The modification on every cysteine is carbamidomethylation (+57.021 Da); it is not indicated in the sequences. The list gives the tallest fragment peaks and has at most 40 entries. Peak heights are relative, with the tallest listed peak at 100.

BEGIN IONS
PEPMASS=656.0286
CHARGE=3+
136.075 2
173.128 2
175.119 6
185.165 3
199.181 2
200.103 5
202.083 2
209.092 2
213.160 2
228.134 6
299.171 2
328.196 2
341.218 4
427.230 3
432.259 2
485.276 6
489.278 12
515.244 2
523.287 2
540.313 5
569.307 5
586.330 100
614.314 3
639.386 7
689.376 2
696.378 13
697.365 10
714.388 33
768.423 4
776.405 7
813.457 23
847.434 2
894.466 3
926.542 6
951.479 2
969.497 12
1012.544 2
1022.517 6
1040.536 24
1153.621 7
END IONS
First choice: RRVLAGDSGVAAGQSISPPK - tentative
Neutral mass: 1965.064 Da
Fragment assignments:
m/z 341.22: y3
m/z 813.46: y8
m/z 1153.62: b12

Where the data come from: The study covers Chlamydomonas reinhardtii and Saccharomyces cerevisiae. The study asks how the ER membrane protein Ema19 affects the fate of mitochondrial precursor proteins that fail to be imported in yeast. Protease used: trypsin. Spectra were acquired on Q Exactive HF. Note that fragments of known charge are reported as if singly charged.